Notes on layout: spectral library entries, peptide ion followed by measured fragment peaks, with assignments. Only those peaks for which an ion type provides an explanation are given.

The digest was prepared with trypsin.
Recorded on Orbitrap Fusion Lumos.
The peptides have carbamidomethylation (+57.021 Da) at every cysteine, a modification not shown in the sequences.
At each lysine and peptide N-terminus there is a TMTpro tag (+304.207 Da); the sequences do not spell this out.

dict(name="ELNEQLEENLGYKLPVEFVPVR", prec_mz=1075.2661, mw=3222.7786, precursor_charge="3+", ions=[(175.12, 0.21, "y1"), (305.21, 0.15, "cleaved tag"), (354.21, 0.13, "y3-NH3"), (371.24, 0.45, "y3"), (434.26, 0.42, "b1"), (470.31, 0.15, "y4"), (547.34, 0.15, "b2"), (617.38, 0.42, "y5"), (661.38, 0.21, "b3"), (746.41, 0.18, "y6"), (790.42, 0.35, "b4"), (854.51, 0.20, "y12++"), (918.48, 0.51, "b5"), (942.54, 1.00, "y8"), (968.07, 0.13, "y14++"), (1055.62, 0.35, "y9"), (1085.08, 0.29, "b13++"), (1141.63, 0.29, "b14++"), (1160.61, 0.23, "b7"), (1289.65, 0.16, "b8"), (1487.93, 0.11, "y10"), (1708.02, 0.26, "y12")])
Match confidence: 0.99

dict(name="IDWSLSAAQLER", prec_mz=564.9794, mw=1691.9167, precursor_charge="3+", ions=[(159.09, 0.12, "W immonium"), (175.12, 0.15, "y1"), (200.10, 0.05, "int AQ"), (304.16, 0.06, "y2"), (305.21, 0.04, "cleaved tag"), (358.17, 0.04, "int SAAQ"), (390.30, 0.05, "a1"), (400.22, 0.05, "y3-NH3"), (417.24, 0.14, "y3"), (418.30, 0.23, "b1"), (527.29, 0.03, "y4-H2O"), (528.28, 0.06, "y4-NH3"), (533.32, 0.65, "b2"), (545.30, 0.24, "y4"), (616.34, 0.52, "y5"), (687.38, 0.46, "y6"), (691.41, 0.09, "a3"), (719.40, 0.34, "b3"), (756.40, 0.05, "y7-H2O"), (757.39, 0.04, "y7-NH3"), (774.41, 1.00, "y7"), (778.44, 0.07, "a4"), (788.42, 0.56, "b4-H2O"), (806.44, 0.54, "b4"), (869.49, 0.04, "y8-H2O"), (887.49, 0.20, "y8"), (919.52, 0.04, "b5"), (974.53, 0.07, "y9"), (988.54, 0.05, "b6-H2O")])
Match confidence: 0.99

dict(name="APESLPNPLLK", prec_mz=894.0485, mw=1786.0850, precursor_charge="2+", ions=[(305.21, 0.47, "cleaved tag"), (348.26, 0.35, "a1"), (376.25, 1.00, "b1"), (451.32, 0.85, "y1"), (564.41, 0.19, "y2"), (671.37, 0.17, "b4-H2O"), (689.38, 0.20, "b4"), (774.54, 0.73, "y4"), (784.45, 0.27, "b5-H2O"), (802.46, 0.60, "b5"), (985.64, 0.80, "y6"), (1411.85, 0.36, "y10")])
Match confidence: 0.99

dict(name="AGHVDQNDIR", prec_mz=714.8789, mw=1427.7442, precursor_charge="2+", ions=[(175.12, 0.19, "y1"), (288.20, 1.00, "y2"), (376.25, 0.13, "b1"), (456.75, 0.13, "b6++"), (570.33, 0.22, "b3"), (571.28, 0.22, "b8++"), (645.33, 0.53, "y5"), (784.43, 0.24, "b5"), (1141.56, 0.32, "b8")])
Match confidence: 0.99

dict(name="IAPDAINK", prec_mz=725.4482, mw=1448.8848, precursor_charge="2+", ions=[(284.12, 0.08, "int APD"), (305.21, 0.38, "cleaved tag"), (355.16, 0.04, "int APDA"), (390.30, 0.36, "a1"), (418.30, 1.00, "b1"), (451.32, 0.34, "y1"), (461.34, 0.05, "a2"), (489.34, 0.84, "b2"), (565.36, 0.55, "y2"), (678.45, 0.16, "y3"), (701.41, 0.38, "b4"), (716.44, 0.04, "parent-H2O++"), (716.94, 0.07, "parent-NH3++"), (744.46, 0.04, "a5"), (749.48, 0.41, "y4"), (772.45, 0.25, "b5"), (864.51, 0.07, "y5"), (885.54, 0.23, "b6"), (944.54, 0.05, "y6-NH3"), (961.56, 0.84, "y6"), (999.58, 0.13, "b7"), (1032.60, 0.56, "y7")])
Match confidence: 0.99

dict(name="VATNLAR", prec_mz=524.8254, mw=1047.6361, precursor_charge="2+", ions=[(175.12, 0.71, "y1"), (229.13, 0.11, "y2-NH3"), (246.16, 0.09, "y2"), (287.14, 0.11, "int ATN"), (305.22, 0.10, "cleaved tag"), (342.21, 0.07, "y3-NH3"), (359.24, 0.09, "y3"), (376.29, 0.11, "a1"), (400.22, 0.09, "int ATNL"), (404.28, 0.35, "b1"), (456.26, 0.12, "y4-NH3"), (473.28, 0.12, "y4"), (475.32, 0.28, "b2"), (515.82, 0.11, "parent-H2O++"), (516.31, 0.06, "parent-NH3++"), (558.36, 0.08, "b3-H2O"), (574.33, 0.09, "y5"), (576.37, 0.20, "b3"), (628.34, 0.08, "y6-NH3"), (645.37, 0.28, "y6"), (662.42, 0.06, "a4"), (672.40, 0.06, "b4-H2O"), (690.41, 1.00, "b4"), (775.50, 0.10, "a5"), (803.50, 0.34, "b5")])
Match confidence: 0.99